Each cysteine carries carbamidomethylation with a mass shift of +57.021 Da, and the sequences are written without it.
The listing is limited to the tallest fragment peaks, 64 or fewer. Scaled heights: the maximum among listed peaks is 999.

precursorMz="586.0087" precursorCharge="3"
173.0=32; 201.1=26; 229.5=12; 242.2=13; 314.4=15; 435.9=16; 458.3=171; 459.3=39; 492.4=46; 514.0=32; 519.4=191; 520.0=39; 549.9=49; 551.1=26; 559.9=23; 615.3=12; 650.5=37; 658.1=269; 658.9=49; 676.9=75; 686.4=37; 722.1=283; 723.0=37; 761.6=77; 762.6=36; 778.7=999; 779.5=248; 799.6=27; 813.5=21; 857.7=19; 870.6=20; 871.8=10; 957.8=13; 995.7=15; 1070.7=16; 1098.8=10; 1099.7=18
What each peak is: a2 (173.0); b2 (201.1); y4 (458.3); y4 M+1 (459.3); y13+++ (519.4); y11++ (658.1); y6 (686.4); y12++ (722.1); b6 (761.6); b6 M+1 (762.6); y13++ (778.7); y7 (799.6); y9 (995.7); b9 (1070.7)
Putative peptide: TVLQYRPVLIDPVSR, probability 99%
Monoisotopic mass: 1755.0043 Da; Precursor error: -0.0 ppm; Bonds covered: 7 of 14; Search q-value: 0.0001; Stretches of unproven order: T1-V2, Y5-R6, P7-V8, I10-D11, P12-R15

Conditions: Species: Mus musculus. Conditions of this sample: material: testis lysate; treatment: immunoprecipitation with anti-ASB9 antibody; extract: ASB9 immunoprecipitate, in-gel digest. The proteins underwent trypsin digestion. The peptides were measured on LTQ Orbitrap Velos. MS2 resolution: low (0.5 m/z tolerance).